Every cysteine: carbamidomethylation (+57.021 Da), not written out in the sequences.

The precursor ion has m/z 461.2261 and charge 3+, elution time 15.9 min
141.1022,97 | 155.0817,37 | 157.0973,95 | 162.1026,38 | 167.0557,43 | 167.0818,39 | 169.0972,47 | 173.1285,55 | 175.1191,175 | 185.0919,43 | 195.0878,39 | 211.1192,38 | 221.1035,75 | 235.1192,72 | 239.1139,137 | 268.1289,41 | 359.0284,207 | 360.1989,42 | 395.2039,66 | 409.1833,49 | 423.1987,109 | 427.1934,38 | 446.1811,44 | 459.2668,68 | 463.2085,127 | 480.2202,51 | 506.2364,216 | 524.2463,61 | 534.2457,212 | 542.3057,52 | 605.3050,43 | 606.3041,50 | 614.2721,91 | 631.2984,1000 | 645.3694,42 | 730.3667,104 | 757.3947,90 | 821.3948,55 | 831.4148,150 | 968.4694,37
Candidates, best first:
  GAPSTHTVPACQR 0.99
Modifications: only the fixed ones; Monoisotopic mass: 1380.6568 Da; Mass error: -0.3 ppm; Explained intensity: 64%; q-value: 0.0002; Taxon: Equus caballus
Ion assignments: 175.12 y1+ | 463.21 y3+ | 534.25 y4+ | 631.30 y5+ | 730.37 y6+ | 831.41 y7+ | 968.47 y8+ | 446.18 y3-NH3+ | 614.27 y5-NH3+ | 141.10 internal AP-CO | 167.08 internal PS-H2O | 169.10 internal AP | 185.09 internal PS | 211.12 internal TH-CO | 221.10 internal TH-H2O | 239.11 internal TH | 423.20 internal PSTH | 427.19 internal STHT | 524.25 internal PSTHT
Probably co-isolated: VGSAM[Oxidation]VNAR (2+), giving 157.10 b2+ | 360.20 y3+ | 459.27 y4+ | 606.30 y5+ | 821.39 y8+

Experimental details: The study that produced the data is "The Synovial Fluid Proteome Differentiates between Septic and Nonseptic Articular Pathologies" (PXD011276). organism=Equus caballus. Experimental condition: material: synovial fluid; health: healthy; collection: post mortem, abattoir; extract: ProteoMiner low-abundance protein enrichment, on-bead tryptic digest. Cleaved with trypsin. The measurements were made on Q Exactive.